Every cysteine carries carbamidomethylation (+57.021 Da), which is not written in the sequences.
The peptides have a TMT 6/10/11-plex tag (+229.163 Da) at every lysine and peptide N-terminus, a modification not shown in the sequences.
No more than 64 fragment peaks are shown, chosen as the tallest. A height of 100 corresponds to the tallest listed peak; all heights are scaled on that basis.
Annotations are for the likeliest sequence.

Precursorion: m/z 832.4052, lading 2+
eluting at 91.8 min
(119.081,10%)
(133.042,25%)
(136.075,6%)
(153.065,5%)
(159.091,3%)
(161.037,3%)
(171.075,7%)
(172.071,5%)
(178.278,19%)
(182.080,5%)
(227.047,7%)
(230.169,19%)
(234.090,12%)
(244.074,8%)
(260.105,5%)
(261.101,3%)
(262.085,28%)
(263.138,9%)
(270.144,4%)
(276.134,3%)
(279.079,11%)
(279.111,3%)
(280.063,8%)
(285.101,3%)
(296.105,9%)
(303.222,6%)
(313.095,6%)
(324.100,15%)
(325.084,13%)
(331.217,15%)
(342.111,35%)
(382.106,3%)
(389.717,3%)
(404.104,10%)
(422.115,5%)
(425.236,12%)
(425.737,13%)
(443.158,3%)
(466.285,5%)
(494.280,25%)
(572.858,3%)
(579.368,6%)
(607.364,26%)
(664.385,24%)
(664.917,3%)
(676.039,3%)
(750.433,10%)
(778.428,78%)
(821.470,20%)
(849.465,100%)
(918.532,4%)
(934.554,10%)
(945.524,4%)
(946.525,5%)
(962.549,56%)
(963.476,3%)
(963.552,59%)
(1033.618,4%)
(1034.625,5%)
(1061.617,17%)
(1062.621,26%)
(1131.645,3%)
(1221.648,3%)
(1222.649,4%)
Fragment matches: 849.465 b6, 778.428 b5, 963.552 b7 M+1, 962.549 b7, 342.111 y2, 262.085 int CT, 607.364 b3, 494.280 b2, 133.042 imm(C(cam)), 664.385 b4, 821.470 a6, 230.169 intact tag, 1061.617 b8, 324.100 y2-H2O, 331.217 b1, 234.090 int CT-CO, 750.433 a5, 404.104 int CTC-H2O, 934.554 a7, 244.074 int CT-H2O, 136.075 imm(Y), 579.368 a3, 303.222 a1, 182.080 y1, 422.115 int CTC, 172.071 int GN, 466.285 a2, 260.105 int VC, 1033.618 a8, 945.524 b7-NH3, 443.158 y3, 1221.648 b9
Candidate: TYLGNALVCTCY
Estimated probability: 99%
Runners-up: n/a
Calculated mass: 1662.7949 Da; Error: +0.6 ppm; Order not fixed by the main ion series: none

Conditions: Organisms in this study: Canis lupus familiaris and Angiostrongylus vasorum. Recorded for this sample: material: serum; health: healthy; tmt channels: Angiostrongylus vasorum ESP-treated and PBS control, 5 dogs each; extract: post-polymer N-terminal peptides (TAILS). Digestion: trypsin. Recorded with HCD fragmentation (instrument: Orbitrap Fusion Lumos).